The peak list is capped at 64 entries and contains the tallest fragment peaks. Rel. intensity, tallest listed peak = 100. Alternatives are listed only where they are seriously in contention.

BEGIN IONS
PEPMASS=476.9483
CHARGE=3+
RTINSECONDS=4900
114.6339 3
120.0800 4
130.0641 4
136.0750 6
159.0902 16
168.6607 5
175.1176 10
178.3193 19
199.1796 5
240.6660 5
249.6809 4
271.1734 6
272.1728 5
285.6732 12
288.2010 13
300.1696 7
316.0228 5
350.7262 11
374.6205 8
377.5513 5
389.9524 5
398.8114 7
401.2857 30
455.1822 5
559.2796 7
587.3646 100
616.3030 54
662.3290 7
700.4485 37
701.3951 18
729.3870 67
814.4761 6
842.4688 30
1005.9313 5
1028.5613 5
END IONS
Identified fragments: y1 (175.1176), y2 (288.2010), y3 (401.2857), y4 (587.3646), y5 (700.4485), y5 2+ (350.7262), b5 (559.2796), b6 (616.3030), b7 (729.3870), b8 (842.4688), y2-NH3 (271.1734), y4-NH3 2+ (285.6732), a7 (701.3951), a8 (814.4761), internal-LW-CO (272.1728), internal-LW (300.1696), immonium W (159.0902)
Candidates, best first: {"RTATEGLLWLLR": "confident"}
Modified residues: none
Formula: C65H109N19O17
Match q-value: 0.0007
Observed mass: 1427.823 Da

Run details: Organisms in this study: Yarrowia lipolytica and Rhodotorula toruloides. Digestion of the proteins employed trypsin. These are HCD spectra.